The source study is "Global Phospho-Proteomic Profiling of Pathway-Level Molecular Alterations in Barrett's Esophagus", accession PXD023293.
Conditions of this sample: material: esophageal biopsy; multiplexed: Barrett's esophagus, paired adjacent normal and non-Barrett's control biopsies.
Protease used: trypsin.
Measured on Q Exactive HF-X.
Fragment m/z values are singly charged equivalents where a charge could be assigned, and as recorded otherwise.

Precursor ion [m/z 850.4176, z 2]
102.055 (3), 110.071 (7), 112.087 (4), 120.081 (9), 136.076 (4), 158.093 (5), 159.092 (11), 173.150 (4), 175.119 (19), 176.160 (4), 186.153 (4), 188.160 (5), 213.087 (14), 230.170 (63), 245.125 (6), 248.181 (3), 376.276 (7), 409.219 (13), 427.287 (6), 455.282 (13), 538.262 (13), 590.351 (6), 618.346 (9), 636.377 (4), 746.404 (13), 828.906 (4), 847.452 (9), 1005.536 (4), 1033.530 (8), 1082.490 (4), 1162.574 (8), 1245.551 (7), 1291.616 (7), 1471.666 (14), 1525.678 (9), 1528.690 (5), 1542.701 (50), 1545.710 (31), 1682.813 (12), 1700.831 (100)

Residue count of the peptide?
Its length is 11 residues.

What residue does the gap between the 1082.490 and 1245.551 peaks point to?
Gap: 163.061 | Match: tyrosine (Y) | Residue mass: 163.063

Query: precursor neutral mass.
Evaluating 2 × (m/z − 1.00728) gives 1698.821 Da.

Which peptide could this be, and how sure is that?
{"(+229.16)-PQYQTWEEFSR": "99%"}

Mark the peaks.
y1 at 175.119 | y3 at 409.219 | y4 at 538.262 | y8 at 1082.490 | y9 at 1245.551 | b2 at 455.282 | b3 at 618.346 | b4 at 746.404 | b5 at 847.452 | b6 at 1033.530 | b7 at 1162.574 | b8 at 1291.616 | y1-NH3 at 158.093 | y2-NH3 at 245.125 | a2 at 427.287 | a3 at 590.351 | a6 at 1005.536 | immonium E at 102.055 | immonium R-NH3 at 112.087 | immonium F at 120.081 | immonium Y at 136.076 | immonium W at 159.092 | intact tag at 230.170

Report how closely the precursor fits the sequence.
Against the calculated m/z of 850.4175, the error is +0.1 ppm.

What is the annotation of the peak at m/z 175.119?
It is y1 at m/z 175.119: the last residue (R), charge 1+.